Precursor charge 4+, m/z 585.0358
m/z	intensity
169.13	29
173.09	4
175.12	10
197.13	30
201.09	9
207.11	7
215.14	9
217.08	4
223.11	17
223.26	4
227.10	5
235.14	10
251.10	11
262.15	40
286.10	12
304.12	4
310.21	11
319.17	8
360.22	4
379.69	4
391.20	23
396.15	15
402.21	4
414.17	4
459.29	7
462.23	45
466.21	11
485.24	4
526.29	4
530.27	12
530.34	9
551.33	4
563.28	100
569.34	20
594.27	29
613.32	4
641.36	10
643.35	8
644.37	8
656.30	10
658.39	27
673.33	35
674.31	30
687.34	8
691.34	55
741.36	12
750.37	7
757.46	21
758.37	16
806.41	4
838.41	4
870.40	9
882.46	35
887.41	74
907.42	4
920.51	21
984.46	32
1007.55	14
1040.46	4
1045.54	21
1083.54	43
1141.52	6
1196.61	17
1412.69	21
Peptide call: [Carbamidomethyl]-KKDEEAEPVLTDSFQTAESR [possible]; alternatively KK[Carbamidomethyl]DEEAEPVLTDSFQTAESR [unlikely]; alternatively K[Carbamidomethyl]KDEEAEPVLTDSFQTAESR [unlikely]; alternatively KKDEE[Carbamidomethyl]AEPVLTDSFQTAESR [unlikely]
The fragments leave the site open.
Neutral mass: 2336.114 Da
Ion assignments for the leading candidate: 175.12 = y1 | 262.15 = y2 | 391.20 = y3 | 462.23 = y4 | 563.28 = y5 | 691.34 = y6 | 838.41 = y7 | 1040.46 = y9 | 1141.52 = y10 | 687.34 = b5 | 758.37 = b6 | 379.69 = b6²⁺ | 887.41 = b7 | 984.46 = b8 | 1083.54 = b9 | 1196.61 = b10 | 1412.69 = b12 | 750.37 = b13²⁺ | 223.11 = y4-NH3²⁺ | 673.33 = y6-H2O | 674.31 = y6-NH3 | 907.42 = y8-H2O | 741.36 = b13-H2O²⁺ | 169.13 = PV-CO internal | 173.09 = TA internal | 197.13 = PV internal | 201.09 = EA internal | 215.14 = LT internal | 217.08 = TD internal | 227.10 = EP internal | 286.10 = TDS-H2O internal | 304.12 = TDS internal | 310.21 = PVL internal | 526.29 = PVLTD internal

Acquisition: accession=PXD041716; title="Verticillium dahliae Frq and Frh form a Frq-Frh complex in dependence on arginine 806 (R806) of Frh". Organism of origin: Verticillium dahliae JR2. Sample details: strain: JR2; material: mycelium; medium: simulated xylem medium; time: 2 days; extract: GFP pull-down eluate. Enzymatic digestion was performed using trypsin. Mass spectrometer used: Q Exactive HF. Peaks come from MaxQuant's processed lists, in which most multiply charged fragments are given as 1+.